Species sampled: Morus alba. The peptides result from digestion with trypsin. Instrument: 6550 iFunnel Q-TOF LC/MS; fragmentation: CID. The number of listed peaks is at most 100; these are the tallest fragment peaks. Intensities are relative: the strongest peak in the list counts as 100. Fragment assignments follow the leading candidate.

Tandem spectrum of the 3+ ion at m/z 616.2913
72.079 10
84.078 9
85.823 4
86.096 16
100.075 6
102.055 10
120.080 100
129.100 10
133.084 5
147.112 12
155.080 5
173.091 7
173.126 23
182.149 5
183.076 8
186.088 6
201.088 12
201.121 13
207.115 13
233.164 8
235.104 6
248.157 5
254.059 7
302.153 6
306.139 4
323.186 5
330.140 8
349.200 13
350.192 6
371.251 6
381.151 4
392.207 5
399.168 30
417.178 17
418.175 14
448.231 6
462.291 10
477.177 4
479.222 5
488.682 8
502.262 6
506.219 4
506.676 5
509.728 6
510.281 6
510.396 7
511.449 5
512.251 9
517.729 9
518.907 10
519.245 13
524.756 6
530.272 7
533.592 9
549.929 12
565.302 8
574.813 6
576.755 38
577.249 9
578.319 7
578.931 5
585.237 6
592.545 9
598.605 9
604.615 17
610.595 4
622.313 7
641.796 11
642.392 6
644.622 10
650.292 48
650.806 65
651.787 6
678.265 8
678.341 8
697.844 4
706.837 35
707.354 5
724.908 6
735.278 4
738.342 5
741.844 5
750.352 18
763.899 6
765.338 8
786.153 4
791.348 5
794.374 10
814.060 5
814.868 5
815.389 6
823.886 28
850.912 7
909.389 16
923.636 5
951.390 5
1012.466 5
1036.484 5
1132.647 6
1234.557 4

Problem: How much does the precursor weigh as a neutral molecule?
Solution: The expression (m/z − 1.00728) × 3 evaluates to 1845.852 Da.

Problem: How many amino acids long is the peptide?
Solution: The peptide has 17 residues.

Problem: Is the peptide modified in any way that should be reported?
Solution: No, nothing to report.

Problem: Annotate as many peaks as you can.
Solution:
- 147.112: y1 +K
- 248.157: y2 +T
- 462.291: y4 +IT
- 565.302: y5 +C
- 622.313: y6 +G
- 794.374: y8 +GD
- 909.389: y9 +D
- 519.245: y10++ +K
- 576.755: y11++ +D
- 650.292: y12++ +F
- 706.837: y13++ +L
- 750.352: y14++ +S
- 823.886: y15++ +F
- 201.088: b2 +EA
- 641.796: b12++
- 129.100: y1-H2O
- 697.844: y13-H2O++
- 741.844: y14-NH3++
- 815.389: y15-NH3++
- 183.076: b2-H2O
- 330.140: b3-H2O
- 417.178: b4-H2O
- 791.348: b15-H2O++
- 102.055: a1
- 173.091: a2
- 173.126: internal SL-CO
- 201.121: internal SL
- 506.219: internal FDKD
- 86.096: Imm-L/I
- 120.080: Imm-F

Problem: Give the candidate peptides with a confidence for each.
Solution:
#1 EAFSLFDKDGDGCITTK, 0.99